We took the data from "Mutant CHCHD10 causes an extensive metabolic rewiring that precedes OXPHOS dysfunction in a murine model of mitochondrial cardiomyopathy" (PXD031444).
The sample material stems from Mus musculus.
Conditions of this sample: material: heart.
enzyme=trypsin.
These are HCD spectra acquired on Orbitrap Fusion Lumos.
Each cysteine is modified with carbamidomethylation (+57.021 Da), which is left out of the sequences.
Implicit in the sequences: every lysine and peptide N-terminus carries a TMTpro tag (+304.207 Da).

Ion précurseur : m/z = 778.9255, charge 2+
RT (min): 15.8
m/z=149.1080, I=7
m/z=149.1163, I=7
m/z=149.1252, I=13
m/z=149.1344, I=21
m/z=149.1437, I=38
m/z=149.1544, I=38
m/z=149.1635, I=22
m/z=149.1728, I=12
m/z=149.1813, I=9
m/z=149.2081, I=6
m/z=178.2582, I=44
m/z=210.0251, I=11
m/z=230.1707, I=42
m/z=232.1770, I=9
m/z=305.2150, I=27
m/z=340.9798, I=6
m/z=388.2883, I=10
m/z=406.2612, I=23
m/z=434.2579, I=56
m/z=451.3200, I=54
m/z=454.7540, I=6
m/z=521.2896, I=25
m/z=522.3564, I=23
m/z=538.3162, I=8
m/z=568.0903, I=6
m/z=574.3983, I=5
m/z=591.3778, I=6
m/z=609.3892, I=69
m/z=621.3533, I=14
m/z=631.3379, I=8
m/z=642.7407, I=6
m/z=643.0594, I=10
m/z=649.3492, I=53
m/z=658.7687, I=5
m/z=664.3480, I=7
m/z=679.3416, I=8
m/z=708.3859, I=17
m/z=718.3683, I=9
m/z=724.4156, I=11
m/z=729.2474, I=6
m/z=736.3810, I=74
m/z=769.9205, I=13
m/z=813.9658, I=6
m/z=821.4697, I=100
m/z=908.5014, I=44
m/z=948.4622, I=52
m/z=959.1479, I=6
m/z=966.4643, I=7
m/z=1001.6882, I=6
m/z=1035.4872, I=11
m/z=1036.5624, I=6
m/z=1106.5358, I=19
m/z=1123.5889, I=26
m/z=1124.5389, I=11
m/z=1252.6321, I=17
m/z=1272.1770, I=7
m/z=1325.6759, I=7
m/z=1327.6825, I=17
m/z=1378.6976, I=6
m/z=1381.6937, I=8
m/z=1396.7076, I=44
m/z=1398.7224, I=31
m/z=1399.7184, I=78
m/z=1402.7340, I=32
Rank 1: ESQSPDSAK
How sure: near certain
Formula: C53[13C]14H111N13[15N]4O24 | Calculated mass: 1555.8339 Da | Precursor error: +1.6 ppm | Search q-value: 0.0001 | Measured neutral mass: 1555.836 Da
Fragment ions: 305.2150 cleaved tag; 406.2612 a_1; 434.2579 b_1; 451.3200 y_1; 454.7540 y_6++; 521.2896 b_2; 522.3564 y_2; 591.3778 y_3-H2O; 609.3892 y_3; 621.3533 a_3; 631.3379 b_3-H2O; 649.3492 b_3; 708.3859 a_4; 718.3683 b_4-H2O; 724.4156 y_4; 736.3810 b_4; 769.9205 prec-H2O++; 821.4697 y_5; 908.5014 y_6; 948.4622 b_6; 1035.4872 b_7; 1036.5624 y_7; 1106.5358 b_8; 1123.5889 y_8